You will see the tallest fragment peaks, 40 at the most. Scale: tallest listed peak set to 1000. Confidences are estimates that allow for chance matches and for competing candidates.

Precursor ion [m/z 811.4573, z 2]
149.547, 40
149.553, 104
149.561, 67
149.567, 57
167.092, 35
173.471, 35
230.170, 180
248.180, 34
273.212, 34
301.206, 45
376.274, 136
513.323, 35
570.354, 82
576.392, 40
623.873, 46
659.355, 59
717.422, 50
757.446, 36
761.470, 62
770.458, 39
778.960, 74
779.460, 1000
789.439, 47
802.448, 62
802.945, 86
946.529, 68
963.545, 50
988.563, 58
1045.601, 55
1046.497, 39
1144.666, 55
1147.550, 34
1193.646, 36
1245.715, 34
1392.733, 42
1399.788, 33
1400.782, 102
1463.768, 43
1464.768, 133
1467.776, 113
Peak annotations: {"y1": 376.274, "y2": 570.354, "y3": 717.422, "y5": 946.529, "y6": 1045.601, "y7": 1144.666, "y8": 1245.715, "b3-CH4SO": 513.323, "b7-CH4SO": 988.563, "precursor-CH4SO²⁺": 779.460, "precursor-H2O²⁺": 802.448, "precursor-NH3²⁺": 802.945, "whole tag": 230.170}
ID: (tmt)-M(ox)TVVTQFH(cam)K(tmt) [highly likely, 90%]
Elemental formula: C67[13C]8H122N16[15N]2O19S | Calculated mass: 1620.9063 Da | Error: -3.9 ppm | Matched intensity: 56% | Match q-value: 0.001 | Source protein: Glucanase (CTHT_0031000, G0S477) | Protein positions: 305-313

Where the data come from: Taxon: Thermochaetoides thermophila. The study asks how the thermophilic fungus Chaetomium thermophilum adapts to high temperature. Mycelia grown for 3 days at the minimum, optimum and maximum growth temperatures (30, 50 and 55 °C) were compared by TMT-labelled quantitative proteomics and HILIC-enriched N-glycoproteomics. Experimental condition: strain: CGMCC 3.17990; material: mycelium; medium: CCM medium; time: 3 days growth; temperature: 30, 50 and 55 °C mixed in one TMT set; fraction: 1. The protease here was trypsin. Measured on Q Exactive Plus (HCD).